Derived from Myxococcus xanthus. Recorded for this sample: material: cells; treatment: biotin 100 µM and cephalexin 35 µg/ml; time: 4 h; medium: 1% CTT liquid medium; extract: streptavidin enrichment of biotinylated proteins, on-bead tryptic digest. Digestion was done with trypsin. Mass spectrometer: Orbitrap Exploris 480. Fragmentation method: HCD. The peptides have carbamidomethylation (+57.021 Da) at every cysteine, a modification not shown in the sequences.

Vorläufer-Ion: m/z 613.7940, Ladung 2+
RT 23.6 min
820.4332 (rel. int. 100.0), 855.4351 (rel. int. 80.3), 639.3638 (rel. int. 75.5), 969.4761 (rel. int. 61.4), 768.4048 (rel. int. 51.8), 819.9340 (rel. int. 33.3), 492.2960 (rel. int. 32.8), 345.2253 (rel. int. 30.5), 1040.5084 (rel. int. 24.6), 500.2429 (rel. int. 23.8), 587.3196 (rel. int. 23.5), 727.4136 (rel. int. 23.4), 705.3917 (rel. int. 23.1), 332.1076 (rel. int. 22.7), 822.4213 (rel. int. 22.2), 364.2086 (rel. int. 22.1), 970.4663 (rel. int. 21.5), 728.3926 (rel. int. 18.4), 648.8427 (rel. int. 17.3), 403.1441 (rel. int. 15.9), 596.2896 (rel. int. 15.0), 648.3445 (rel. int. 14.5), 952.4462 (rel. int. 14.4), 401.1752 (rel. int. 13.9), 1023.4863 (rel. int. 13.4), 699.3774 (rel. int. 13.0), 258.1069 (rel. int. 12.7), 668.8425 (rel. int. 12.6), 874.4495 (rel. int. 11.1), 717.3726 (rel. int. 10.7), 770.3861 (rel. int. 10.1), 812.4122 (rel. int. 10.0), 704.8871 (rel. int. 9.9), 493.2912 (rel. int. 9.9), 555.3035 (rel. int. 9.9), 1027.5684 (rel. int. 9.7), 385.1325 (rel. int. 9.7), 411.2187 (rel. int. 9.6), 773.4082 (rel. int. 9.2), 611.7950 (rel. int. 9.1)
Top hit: ADANSEFFGIR
Match probability: 99%
Formula: C54H79N15O18; Calculated monoisotopic mass: 1225.5728 Da; Intensity explained: 42%; Backbone bonds with an ion: 7 of 10; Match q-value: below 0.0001; Source protein: Peptidase M36 (BHS09_17545, A0AAE6G0A7); Protein's organism: Myxococcus xanthus
Matched peaks: b3 = 258.1069; y3 = 345.2253; y4 = 492.2960; y5 = 639.3638; y6 = 768.4048; y7 = 855.4351; y8-NH3 = 952.4462; y8 = 969.4761; y9-NH3 = 1023.4863; y9 = 1040.5084